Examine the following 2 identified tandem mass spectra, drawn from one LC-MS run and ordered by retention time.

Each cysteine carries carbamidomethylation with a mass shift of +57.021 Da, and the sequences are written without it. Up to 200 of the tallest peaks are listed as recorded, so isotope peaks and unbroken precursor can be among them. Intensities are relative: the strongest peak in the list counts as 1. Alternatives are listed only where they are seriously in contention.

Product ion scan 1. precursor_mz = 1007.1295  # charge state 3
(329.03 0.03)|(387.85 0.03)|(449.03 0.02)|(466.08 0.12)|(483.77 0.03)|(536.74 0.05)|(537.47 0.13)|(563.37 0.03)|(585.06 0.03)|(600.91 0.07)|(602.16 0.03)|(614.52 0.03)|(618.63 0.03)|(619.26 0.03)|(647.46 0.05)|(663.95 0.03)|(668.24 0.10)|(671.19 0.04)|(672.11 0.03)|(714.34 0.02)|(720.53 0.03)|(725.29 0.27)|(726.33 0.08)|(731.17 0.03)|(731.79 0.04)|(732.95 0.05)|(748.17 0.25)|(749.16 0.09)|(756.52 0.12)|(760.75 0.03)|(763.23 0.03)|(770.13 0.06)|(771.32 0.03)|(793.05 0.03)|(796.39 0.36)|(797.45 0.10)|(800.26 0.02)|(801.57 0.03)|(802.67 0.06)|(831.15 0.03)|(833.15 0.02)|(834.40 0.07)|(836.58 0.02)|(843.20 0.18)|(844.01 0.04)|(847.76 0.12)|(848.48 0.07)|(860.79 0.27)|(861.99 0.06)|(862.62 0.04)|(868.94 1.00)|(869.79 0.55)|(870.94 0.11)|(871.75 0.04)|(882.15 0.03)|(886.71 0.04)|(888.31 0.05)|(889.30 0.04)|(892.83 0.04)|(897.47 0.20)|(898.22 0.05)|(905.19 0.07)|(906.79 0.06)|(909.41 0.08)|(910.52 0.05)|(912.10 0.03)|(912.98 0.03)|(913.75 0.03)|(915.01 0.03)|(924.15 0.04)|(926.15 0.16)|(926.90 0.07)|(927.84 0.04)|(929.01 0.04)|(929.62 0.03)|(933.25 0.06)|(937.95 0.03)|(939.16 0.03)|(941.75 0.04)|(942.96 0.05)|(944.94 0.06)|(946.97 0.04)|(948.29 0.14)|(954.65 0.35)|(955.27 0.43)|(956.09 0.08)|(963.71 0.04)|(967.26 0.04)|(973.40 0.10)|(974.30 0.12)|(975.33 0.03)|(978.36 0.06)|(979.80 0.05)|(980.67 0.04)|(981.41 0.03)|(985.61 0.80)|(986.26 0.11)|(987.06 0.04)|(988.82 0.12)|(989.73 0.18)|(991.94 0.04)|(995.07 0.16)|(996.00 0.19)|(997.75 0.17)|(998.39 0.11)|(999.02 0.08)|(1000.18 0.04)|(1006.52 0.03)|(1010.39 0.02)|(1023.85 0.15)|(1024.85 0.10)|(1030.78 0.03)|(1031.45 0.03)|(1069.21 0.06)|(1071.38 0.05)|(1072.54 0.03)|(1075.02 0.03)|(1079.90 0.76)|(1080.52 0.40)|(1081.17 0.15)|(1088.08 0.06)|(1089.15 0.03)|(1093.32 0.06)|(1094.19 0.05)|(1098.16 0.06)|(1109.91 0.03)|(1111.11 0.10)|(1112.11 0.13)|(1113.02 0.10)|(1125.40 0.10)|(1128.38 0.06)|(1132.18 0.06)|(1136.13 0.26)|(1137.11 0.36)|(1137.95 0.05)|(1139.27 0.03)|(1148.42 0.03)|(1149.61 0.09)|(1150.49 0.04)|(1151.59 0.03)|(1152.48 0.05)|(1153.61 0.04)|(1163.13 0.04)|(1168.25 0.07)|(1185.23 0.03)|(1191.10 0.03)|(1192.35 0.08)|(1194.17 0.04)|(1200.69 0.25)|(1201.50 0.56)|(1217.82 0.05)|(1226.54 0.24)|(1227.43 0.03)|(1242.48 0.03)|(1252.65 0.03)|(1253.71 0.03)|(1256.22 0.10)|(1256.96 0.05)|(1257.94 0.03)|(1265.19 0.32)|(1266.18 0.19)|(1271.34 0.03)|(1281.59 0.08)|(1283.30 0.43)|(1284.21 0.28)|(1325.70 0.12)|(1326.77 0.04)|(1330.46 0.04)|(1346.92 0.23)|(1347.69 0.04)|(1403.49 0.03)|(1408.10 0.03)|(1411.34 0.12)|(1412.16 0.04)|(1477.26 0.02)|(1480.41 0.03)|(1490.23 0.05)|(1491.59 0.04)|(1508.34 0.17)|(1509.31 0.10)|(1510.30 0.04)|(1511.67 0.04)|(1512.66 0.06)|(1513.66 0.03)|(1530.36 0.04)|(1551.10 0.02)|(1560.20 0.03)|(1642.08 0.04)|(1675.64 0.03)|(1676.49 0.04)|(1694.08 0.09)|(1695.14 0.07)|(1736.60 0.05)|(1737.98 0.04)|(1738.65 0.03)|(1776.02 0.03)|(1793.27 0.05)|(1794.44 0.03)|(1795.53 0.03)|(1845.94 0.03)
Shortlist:
* TPEYQELYSGDPQWVTESIAGMAHD[Dehydrated]GR [85%]
* none of these [15%]
Explained intensity: 39%; Backbone bonds with an ion: 20 of 26; Protein: Formate acetyltransferase (C8U37_10827, A0A2T5IKY9); Residues the ladder does not order: G10-D11, P12-Q13, E17-S18, M22-A23, D25-R27
Interpreted peaks: y3+ 329.03, y4+ 466.08, b5+ 619.26, y6+ 668.24, y7+ 725.29, y7+ 13C 726.33, b6+ 748.17, b6+ 13C 749.16, y14++ 756.52, y8+ 796.39, y8+ 13C 797.45, b7-H2O+ 843.20, b7-H2O+ 13C 844.01, b14++ 847.76, y16++ 868.94, b15++ 897.47, y9+ 909.41, y9+ 13C 910.52, b16++ 948.29, y18++ 955.27, y26+++ 973.40, y19++ 998.39, y20++ 1079.90, y11+ 1125.40, y22++ 1201.50, y12+ 1226.54, y12+ 13C 1227.43, y23-H2O++ 1256.22, y23++ 1265.19, b11+ 1283.30, b11+ 13C 1284.21, y13+ 1325.70, y13+ 13C 1326.77, y24++ 1346.92, y25++ 1411.34, y14+ 1511.67

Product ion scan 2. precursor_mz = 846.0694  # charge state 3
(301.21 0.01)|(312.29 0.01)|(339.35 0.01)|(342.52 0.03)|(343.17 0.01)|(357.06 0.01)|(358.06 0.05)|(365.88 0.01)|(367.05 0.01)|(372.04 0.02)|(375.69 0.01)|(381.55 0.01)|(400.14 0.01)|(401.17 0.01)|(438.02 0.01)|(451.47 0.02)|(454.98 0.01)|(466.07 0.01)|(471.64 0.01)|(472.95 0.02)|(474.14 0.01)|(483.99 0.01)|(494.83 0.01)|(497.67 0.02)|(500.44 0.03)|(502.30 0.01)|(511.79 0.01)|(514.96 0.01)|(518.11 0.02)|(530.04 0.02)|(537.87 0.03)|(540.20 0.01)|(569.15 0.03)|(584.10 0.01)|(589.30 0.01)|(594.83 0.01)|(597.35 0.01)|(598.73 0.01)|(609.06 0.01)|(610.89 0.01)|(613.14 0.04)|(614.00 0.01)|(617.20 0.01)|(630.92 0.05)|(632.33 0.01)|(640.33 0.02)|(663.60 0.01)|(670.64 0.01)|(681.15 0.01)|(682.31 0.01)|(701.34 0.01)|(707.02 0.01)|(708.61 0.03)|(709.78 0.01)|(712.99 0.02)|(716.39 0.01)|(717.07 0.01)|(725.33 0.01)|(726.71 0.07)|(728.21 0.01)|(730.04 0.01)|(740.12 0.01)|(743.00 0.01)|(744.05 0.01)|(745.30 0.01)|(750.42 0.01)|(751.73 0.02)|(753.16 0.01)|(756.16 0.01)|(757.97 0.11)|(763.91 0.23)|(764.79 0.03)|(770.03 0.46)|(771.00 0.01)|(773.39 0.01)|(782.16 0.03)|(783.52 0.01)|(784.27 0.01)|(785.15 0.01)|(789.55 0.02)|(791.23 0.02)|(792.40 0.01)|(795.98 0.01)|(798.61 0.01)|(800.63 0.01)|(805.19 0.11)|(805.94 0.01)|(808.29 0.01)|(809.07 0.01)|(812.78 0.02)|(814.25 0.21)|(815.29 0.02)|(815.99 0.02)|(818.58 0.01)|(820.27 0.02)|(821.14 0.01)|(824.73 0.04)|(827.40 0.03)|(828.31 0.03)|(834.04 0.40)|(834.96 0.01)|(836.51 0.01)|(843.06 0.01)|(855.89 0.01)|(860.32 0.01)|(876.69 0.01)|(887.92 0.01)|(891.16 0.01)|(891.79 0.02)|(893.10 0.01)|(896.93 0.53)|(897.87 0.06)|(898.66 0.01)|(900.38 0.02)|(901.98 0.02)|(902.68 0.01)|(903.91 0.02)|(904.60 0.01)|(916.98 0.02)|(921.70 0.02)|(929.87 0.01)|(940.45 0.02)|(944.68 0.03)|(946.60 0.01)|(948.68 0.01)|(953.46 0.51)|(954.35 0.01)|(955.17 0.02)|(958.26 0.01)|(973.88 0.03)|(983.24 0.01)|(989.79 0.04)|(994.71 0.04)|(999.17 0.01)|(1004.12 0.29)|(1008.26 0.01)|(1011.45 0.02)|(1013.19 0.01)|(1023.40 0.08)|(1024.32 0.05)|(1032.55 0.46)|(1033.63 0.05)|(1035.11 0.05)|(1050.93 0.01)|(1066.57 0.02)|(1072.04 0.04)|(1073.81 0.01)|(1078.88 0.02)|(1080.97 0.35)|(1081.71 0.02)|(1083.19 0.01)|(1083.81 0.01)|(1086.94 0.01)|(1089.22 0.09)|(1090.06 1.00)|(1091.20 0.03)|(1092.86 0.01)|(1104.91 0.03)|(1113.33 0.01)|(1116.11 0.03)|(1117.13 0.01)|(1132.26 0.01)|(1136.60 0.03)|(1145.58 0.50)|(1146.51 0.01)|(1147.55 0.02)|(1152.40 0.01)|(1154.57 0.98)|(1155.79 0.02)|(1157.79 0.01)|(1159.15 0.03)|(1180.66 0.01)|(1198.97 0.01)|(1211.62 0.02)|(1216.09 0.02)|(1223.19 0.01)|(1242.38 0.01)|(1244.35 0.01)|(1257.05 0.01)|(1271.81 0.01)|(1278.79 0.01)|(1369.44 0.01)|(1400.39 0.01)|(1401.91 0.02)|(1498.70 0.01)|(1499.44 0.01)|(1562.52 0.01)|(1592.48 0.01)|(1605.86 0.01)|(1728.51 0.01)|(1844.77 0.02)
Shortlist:
* DLEN[Deamidated]GTLTEETAQEIVDHFVM[Oxidation]K [90%]
Explained intensity: 62%; Backbone bonds with an ion: 6 of 21; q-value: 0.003; Protein: Formate acetyltransferase (C8U37_10827, A0A2T5IKY9); Residues the ladder does not order: D1-L2, T8-K22
Interpreted peaks: b3+ 358.06, b5+ 530.04, b6-H2O+ 613.14, b6-H2O+ 13C 614.00, b6+ 630.92, b14-H2O++ or b14-NH3++ 757.97, y20-H2O+++ 763.91, y20+++ 770.03, b15-H2O++ 814.25, y15++ 896.93, y16++ 953.46, b18-H2O++ 989.79, y17-H2O++ 994.71, y8+ or y17++ 1004.12, y18-H2O++ 1023.40, y18++ 1032.55, y19-H2O++ 1080.97, y19++ 1090.06, y20++ 1154.57

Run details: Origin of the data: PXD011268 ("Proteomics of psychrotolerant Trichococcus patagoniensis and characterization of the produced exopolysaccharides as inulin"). organism=Trichococcus patagoniensis. Recorded for this sample: strain: DSM 18806T; material: cells; treatment: growth at 30 °C; extract: French press lysate, in-gel tryptic digest; fraction: gel slice a. The sample was digested using trypsin. MS2 spectra: CID, acquired on LTQ Orbitrap. Fragment masses are of low resolution, good to about 0.5 m/z.